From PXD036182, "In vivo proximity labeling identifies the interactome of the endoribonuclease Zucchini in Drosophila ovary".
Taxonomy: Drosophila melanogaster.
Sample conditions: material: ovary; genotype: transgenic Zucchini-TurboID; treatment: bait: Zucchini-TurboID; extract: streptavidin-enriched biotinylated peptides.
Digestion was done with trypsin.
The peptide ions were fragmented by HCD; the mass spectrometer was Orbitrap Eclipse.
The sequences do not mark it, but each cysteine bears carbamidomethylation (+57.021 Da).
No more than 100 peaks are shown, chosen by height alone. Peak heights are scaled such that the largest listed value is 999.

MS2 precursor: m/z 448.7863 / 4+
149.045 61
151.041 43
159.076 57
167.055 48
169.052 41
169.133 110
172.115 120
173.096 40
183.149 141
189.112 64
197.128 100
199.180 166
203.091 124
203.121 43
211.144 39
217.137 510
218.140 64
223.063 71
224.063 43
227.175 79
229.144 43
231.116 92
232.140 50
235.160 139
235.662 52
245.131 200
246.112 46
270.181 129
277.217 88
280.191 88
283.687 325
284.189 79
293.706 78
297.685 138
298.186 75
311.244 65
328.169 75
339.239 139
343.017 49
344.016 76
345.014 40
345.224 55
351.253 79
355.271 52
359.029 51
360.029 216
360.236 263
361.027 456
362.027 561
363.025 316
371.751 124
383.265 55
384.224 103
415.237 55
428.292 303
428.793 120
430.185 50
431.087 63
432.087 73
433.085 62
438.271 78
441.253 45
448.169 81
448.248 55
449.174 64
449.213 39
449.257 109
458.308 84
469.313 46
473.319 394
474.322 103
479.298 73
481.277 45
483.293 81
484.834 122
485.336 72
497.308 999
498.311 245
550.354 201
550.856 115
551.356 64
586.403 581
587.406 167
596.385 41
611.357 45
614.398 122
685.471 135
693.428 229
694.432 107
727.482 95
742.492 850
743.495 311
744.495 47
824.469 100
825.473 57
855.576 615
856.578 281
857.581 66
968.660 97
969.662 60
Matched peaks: b2 = 159.08; int PV-CO = 169.13; int PI-CO = 183.15; int PV = 197.13; int IL-CO = 199.18; int VM-CO = 203.12; int PI = 211.14; int MI-CO = 217.14; int MI-CO 13C = 218.14; int IL = 227.18; int VM = 231.12; int MI = 245.13; int LGV = 270.18; y5++ = 293.71; b6++ = 297.69; b6++ 13C = 298.19; int PVM = 328.17; int KPI = 339.24; y3 = 360.24; y7++ = 371.75; int ILGV = 383.27; b4 = 384.22; int MILG = 415.24; y8++ = 428.29; y8++ 13C = 428.79; int IPVM = 441.25; a5 = 469.31; y4 = 473.32; y4 13C = 474.32; b5-H2O = 479.30; y9++ = 484.83; y9++ 13C = 485.34; b5 = 497.31; b5 13C = 498.31; y10++ = 550.35; y10++ 13C = 550.86; y10++ 13C2 = 551.36; y5 = 586.40; y5 13C = 587.41; int PVMILG = 611.36; y6 = 685.47; b7 = 693.43; b7 13C = 694.43; y7 = 742.49; y7 13C = 743.50; y7 13C2 = 744.50; b8 = 824.47; b8 13C = 825.47; y8 = 855.58; y8 13C = 856.58; y8 13C2 = 857.58; y9 = 968.66; y9 13C = 969.66
Leading candidate: SAKPIPVMILGVLIGRK
Conf.: high
Theoretical neutral mass: 1791.1168 Da | Precursor error: -0.4 ppm | Share of listed intensity explained: 67% | Cleavages seen: 12 of 16 | Organism: Drosophila melanogaster | Observed mass: 1791.116 Da | Residues whose order the peaks leave open: S1-A2, K3-P4, G15-K17